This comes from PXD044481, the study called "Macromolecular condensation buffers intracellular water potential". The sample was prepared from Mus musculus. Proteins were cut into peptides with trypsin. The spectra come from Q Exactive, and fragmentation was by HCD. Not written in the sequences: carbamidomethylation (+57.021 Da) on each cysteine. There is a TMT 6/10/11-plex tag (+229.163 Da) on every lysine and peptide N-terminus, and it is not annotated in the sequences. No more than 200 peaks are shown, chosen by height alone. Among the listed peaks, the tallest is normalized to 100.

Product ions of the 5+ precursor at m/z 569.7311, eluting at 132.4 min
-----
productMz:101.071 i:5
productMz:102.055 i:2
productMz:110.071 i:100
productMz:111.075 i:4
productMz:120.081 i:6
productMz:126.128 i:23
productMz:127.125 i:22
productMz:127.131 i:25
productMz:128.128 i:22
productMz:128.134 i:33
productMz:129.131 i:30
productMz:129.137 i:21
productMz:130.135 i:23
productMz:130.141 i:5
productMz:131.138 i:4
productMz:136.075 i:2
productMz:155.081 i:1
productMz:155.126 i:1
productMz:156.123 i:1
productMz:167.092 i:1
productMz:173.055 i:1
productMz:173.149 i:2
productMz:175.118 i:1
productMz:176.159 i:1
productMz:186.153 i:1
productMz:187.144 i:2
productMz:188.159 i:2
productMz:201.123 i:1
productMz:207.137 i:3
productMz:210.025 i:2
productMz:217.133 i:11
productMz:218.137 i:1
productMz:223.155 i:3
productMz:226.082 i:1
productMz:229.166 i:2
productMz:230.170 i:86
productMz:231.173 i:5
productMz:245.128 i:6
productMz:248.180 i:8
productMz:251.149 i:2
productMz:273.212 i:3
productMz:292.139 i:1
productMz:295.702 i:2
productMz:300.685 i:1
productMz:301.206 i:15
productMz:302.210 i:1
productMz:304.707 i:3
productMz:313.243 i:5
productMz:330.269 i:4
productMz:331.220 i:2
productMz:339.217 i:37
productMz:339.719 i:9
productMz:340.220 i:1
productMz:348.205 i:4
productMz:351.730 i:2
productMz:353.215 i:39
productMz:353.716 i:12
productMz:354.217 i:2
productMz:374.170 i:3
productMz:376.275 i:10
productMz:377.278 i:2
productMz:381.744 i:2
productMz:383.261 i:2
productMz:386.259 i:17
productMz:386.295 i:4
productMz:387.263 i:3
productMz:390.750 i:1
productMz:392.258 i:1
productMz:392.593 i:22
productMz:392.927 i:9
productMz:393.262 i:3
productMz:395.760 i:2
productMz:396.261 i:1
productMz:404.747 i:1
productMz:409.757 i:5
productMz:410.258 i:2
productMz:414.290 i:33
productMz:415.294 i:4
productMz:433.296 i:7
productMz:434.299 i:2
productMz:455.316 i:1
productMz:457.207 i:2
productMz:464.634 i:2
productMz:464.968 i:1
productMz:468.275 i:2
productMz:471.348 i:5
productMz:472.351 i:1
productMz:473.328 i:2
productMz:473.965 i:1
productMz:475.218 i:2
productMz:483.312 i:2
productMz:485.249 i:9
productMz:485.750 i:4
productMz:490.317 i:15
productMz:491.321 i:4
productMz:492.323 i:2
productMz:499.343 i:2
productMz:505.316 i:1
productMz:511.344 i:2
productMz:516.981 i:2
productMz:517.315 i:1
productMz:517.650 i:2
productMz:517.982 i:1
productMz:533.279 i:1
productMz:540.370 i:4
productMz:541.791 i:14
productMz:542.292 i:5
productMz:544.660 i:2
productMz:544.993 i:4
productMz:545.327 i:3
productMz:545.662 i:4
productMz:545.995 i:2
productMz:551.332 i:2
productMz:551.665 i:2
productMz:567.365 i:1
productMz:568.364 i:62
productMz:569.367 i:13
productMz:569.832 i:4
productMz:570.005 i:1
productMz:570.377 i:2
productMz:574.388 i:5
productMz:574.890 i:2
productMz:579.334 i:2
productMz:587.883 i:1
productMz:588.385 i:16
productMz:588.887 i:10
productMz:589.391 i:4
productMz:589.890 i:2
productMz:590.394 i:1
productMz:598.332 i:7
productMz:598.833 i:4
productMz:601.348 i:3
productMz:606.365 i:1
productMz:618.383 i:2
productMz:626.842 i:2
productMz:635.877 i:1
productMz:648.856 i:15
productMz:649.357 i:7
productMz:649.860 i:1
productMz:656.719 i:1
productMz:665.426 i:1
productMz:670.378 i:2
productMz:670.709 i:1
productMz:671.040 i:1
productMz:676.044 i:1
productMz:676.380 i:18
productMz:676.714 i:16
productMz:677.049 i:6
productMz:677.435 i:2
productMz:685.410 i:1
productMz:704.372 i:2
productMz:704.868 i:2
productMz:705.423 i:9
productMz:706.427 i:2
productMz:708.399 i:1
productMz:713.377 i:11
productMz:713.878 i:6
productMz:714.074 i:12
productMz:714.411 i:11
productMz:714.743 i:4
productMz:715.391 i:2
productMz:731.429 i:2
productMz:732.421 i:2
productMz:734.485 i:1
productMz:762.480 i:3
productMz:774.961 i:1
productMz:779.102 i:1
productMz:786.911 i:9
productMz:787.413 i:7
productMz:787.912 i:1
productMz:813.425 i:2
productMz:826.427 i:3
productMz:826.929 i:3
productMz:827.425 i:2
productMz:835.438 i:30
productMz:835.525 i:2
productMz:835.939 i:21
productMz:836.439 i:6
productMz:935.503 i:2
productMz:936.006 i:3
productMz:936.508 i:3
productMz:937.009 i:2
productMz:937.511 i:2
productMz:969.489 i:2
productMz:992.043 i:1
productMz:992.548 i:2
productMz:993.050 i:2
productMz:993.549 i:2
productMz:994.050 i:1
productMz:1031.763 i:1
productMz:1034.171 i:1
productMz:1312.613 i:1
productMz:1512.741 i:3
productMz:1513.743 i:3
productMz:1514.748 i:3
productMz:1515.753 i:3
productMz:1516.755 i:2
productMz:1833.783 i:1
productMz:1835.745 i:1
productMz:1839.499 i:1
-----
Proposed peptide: no confident match